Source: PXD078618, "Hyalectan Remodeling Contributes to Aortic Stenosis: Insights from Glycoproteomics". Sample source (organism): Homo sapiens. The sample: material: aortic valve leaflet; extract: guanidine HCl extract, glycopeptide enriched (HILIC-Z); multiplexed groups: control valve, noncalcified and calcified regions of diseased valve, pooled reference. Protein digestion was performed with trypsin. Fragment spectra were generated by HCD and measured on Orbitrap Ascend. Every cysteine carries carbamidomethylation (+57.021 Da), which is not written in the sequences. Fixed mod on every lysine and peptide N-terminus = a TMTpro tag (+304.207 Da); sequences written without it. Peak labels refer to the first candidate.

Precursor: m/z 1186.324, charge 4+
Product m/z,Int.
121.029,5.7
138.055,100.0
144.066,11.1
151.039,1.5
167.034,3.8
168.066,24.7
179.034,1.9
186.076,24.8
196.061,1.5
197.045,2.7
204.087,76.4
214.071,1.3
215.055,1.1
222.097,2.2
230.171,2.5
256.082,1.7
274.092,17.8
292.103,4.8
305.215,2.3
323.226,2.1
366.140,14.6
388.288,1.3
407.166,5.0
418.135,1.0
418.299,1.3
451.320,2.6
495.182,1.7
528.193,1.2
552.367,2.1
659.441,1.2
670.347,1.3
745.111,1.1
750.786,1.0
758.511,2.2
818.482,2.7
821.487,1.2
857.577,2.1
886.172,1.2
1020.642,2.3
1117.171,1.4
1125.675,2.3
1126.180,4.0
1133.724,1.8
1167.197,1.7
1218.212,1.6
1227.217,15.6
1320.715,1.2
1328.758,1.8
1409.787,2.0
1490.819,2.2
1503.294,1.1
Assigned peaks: 138.06 (HexNAc fragment oxonium); 144.07 (HexNAc fragment oxonium); 168.07 (HexNAc-2H2O oxonium); 186.08 (HexNAc-H2O oxonium); 204.09 (HexNAc oxonium); 274.09 (NeuAc-H2O oxonium); 292.10 (NeuAc oxonium); 305.22 (tag ion); 366.14 (HexHexNAc oxonium); 418.30 (b1); 451.32 (y1); 528.19 (Hex2HexNAc oxonium); 552.37 (y2); 659.44 (b3); 750.79 (Y0^3); 758.51 (b4); 818.48 (Y1^3); 857.58 (b5); 886.17 (Y2^3); 1020.64 (b6); 1125.68 (Y0^2); 1126.18 (Y0^2 isotope); 1133.72 (b7); 1227.22 (Y1^2); 1328.76 (Y2^2); 1409.79 (Y3^2); 1490.82 (Y4^2)
Assignment: LLQVVYLHSNNITK carrying about 2491 Da of N-glycan of unsettled composition, taking the precursor as the M+1 isotope peak [0.90]
Measured neutral mass: 4741.267 Da